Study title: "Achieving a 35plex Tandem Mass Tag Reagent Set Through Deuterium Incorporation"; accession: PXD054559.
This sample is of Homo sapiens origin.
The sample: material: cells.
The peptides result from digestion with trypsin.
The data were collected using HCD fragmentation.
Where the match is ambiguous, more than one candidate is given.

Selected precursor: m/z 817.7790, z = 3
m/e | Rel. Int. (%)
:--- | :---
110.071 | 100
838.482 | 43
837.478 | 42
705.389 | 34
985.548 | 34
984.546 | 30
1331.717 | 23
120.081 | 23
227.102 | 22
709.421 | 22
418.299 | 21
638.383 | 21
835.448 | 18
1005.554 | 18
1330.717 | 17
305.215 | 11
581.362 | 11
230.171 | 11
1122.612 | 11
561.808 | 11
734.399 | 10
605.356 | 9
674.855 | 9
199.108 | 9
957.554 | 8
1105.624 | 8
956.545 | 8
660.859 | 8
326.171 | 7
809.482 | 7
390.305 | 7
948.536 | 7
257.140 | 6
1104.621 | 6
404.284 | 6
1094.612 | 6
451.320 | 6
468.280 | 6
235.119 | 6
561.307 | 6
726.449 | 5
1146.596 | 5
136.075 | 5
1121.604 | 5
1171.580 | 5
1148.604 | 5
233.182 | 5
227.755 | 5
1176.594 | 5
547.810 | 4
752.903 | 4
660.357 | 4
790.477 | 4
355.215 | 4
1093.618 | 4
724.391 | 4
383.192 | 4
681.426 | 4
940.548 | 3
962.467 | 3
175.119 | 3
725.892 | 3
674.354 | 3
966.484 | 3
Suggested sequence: (tmtpro)-LYGAQFHPEVGLTEN(-nh3)GK(tmtpro) [moderate]
Assignments:
- imm(H), 110.071
- b5+i, 838.482
- b5, 837.478
- b6+i, 985.548
- b6, 984.546
- y10+i, 1331.717
- imm(F), 120.081
- int PE, 227.102
- b4, 709.421
- b1, 418.299
- b3, 638.383
- y5, 835.448
- y7, 1005.554
- y10, 1330.717
- intact tag, 305.215
- b2, 581.362
- y4, 734.399
- y3, 605.356
- int PE-28, 199.108
- y8+i, 1105.624
- int PEV, 326.171
- a5, 809.482
- a1, 390.305
- y6, 948.536
- y8, 1104.621
- y1, 451.320
- int HP, 235.119
- b7^2, 561.307
- imm(Y), 136.075
- b7, 1121.604
- a7, 1093.618
- int PEVG, 383.192
- a4, 681.426
- b9^2, 674.354